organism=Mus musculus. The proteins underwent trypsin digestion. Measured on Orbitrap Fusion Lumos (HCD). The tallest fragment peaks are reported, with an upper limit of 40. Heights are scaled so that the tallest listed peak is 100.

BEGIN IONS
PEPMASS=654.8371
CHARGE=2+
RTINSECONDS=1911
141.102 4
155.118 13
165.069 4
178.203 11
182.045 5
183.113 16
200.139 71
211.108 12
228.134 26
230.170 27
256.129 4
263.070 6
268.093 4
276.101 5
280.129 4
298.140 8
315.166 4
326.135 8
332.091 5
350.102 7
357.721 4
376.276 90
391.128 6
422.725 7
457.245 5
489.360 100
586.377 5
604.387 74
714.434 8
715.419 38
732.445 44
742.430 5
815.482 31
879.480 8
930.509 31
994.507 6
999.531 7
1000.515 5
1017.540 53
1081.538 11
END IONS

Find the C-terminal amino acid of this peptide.
It is lysine (K).

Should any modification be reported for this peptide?
Yes, it bears oxidation on M5 and a TMT 6/10/11-plex tag on K9.

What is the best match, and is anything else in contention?
NLSDM[+15.9949]QDLK[+229.1629] [99%]

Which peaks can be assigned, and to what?
200.14 a2+ | 211.11 b2-NH3+ | 228.13 b2+ | 230.17 intact tag | 263.07 int DM[+15.9949] | 276.10 int M[+15.9949]Q | 298.14 b3-NH3+ | 315.17 b3+ | 332.09 int SDM[+15.9949]-H2O | 350.10 int SDM[+15.9949] | 357.72 y4-H2O++ | 376.28 y1+ | 391.13 int DM[+15.9949]Q | 489.36 y2+ | 586.38 y3-H2O+ | 604.39 y3+ | 714.43 y4-H2O+ | 715.42 y4-NH3+ | 732.45 y4+ | 815.48 y5-CH4SO+ | 879.48 y5+ | 930.51 y6-CH4SO+ | 994.51 y6+ | 1017.54 y7-CH4SO+ | 1081.54 y7+

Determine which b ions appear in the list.
b2 and b3.

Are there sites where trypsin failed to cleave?
Missed sites: 0.

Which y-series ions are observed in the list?
y1, y2, y3, y4, y5, y6 and y7.